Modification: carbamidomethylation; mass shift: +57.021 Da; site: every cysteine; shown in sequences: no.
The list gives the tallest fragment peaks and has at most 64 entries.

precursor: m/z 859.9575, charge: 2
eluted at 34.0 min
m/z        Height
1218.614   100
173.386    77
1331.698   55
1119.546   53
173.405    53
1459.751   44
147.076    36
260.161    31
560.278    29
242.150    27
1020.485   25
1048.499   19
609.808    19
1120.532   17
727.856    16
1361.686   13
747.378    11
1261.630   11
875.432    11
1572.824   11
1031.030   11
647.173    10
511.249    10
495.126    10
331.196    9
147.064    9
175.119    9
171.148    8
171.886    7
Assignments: 147.08 y(1), 260.16 y(2), 1048.50 b(10), 1119.55 b(11), 560.28 b(11) 2+, 1218.61 b(12), 609.81 b(12) 2+, 1331.70 b(13), 1459.75 b(14), 1572.82 b(15), 242.15 y(2)-H2O, 171.15 a(2)
Top hit: VVGTDPNHDIAVLQIQ [90%]
PTMs: none | Error: +0.3 ppm | Explained intensity: 58% | Cleavages seen: 6 of 15 | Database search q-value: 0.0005 | Protein's organism: Ferrimicrobium acidiphilum | Peptide ends: one end was not made by the enzyme

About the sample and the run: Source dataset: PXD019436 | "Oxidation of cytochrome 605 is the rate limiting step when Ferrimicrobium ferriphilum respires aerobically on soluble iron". Derived from Ferrimicrobium acidiphilum DSM 19497. The protease used was trypsin. Acquired on Orbitrap Fusion with HCD.